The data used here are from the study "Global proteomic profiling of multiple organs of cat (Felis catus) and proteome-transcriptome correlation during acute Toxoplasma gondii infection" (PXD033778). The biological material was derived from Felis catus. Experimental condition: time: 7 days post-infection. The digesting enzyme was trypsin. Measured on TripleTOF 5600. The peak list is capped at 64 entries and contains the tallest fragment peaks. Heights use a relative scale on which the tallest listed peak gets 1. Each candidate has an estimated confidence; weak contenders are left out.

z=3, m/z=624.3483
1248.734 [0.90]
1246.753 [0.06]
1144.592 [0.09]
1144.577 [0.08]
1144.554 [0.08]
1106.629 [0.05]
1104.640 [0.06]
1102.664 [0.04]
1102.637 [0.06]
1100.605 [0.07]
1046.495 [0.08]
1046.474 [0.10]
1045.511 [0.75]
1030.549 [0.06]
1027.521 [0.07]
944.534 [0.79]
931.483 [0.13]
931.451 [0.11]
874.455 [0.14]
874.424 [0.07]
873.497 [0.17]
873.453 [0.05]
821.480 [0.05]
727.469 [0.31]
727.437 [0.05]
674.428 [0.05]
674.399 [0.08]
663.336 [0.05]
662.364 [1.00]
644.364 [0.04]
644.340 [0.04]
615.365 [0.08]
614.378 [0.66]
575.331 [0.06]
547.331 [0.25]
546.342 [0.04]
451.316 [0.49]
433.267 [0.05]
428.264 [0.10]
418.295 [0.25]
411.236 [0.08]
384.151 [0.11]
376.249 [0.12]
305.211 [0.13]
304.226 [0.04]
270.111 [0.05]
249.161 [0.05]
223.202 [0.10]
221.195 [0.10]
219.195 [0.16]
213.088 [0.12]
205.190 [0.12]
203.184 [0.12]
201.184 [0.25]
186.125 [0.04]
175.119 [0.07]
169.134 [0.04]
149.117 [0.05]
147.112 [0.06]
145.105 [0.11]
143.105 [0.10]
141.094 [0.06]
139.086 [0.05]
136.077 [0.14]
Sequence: (+304.21)-LEDPDGNVLYK(+304.21)
Confidence: 99%
Elemental formula: C70[13C]14H135N19[15N]2O26
Precursor mass error: -3.6 ppm
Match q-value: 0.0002
From protein: GOLD domain-containing protein (TMED7, A0ABI7Y1Z9)
Protein positions: 77-87
Organism: Felis catus
Measured neutral mass: 1870.023 Da
Residues whose order the peaks leave open: P4-D5
Assignments: 451.316 is y1 +K(+304.21); 614.378 is y2 +Y; 727.469 is y3 +L; 418.295 is b1 +(+304.21)-L; 547.331 is b2 +E; 662.364 is b3 +D; 874.455 is b5 +PD; 931.483 is b6 +G; 1045.511 is b7 +N; 1144.577 is b8 +V; 644.364 is b3-H2O; 213.088 is int. DP; 384.151 is int. PDGN; 136.077 is imm Y; 305.211 is whole tag